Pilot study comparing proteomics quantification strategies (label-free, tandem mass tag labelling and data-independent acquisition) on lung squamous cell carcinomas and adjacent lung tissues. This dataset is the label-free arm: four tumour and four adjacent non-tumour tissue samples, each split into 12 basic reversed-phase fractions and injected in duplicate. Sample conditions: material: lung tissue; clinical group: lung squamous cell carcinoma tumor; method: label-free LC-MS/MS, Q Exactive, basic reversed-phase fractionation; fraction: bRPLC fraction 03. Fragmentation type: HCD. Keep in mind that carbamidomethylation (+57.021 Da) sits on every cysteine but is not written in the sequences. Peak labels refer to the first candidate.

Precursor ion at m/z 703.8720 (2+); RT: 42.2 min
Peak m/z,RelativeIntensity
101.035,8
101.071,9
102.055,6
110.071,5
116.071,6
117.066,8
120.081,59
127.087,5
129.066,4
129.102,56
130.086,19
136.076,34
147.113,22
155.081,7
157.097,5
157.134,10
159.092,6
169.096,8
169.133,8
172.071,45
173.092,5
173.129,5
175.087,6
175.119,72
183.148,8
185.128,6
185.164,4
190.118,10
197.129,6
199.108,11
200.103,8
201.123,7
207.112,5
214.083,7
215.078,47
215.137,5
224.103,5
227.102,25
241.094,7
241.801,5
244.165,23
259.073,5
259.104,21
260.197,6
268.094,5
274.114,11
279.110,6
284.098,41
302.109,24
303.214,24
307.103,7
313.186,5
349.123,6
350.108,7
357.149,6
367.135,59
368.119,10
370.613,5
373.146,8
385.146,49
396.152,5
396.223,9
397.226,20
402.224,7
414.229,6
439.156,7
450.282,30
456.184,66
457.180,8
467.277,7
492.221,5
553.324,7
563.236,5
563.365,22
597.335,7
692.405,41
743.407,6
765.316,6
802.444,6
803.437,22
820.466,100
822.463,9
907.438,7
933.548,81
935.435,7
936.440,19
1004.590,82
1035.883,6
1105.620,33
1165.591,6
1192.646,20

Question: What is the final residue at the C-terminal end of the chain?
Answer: Arginine, i.e. R.

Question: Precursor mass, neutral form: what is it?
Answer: 1405.729 Da, calculated as (m/z − 1.00728) × 2.

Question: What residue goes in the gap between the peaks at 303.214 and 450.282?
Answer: The difference is 147.068, which corresponds to phenylalanine (F), residue mass 147.068.

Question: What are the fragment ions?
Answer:
* 175.12 = y1
* 303.21 = y2
* 450.28 = y3
* 563.37 = y4
* 692.41 = y5
* 820.47 = y6
* 933.55 = y7
* 467.28 = y7++
* 1004.59 = y8
* 1105.62 = y9
* 553.32 = y9++
* 101.04 = b1
* 215.08 = b2
* 302.11 = b3
* 802.44 = y6-H2O
* 803.44 = y6-NH3
* 402.22 = y6-NH3++
* 284.10 = b3-H2O
* 385.15 = b4-H2O
* 456.18 = b5-H2O
* 274.11 = a3
* 155.08 = internal-TA-H2O
* 157.13 = internal-AI-CO
* 173.09 = internal-TA
* 185.13 = internal-AI
* 313.19 = internal-AIQ
* 101.07 = immonium Q
* 102.06 = immonium E
* 120.08 = immonium F

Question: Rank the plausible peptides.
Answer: (carb)-GNSTAIQELFKR (0.99)

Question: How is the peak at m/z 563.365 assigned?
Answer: Identity of m/z 563.365: y4 - the last 4 residues (LFKR), charge 1+.

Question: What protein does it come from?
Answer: Tubulin beta-3 chain (TUBB3, Q13509), residues 369 to 380 (not unique: other genes encoding it, 6).

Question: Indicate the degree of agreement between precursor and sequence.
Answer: Against the calculated m/z of 703.8730, the error is -1.4 ppm.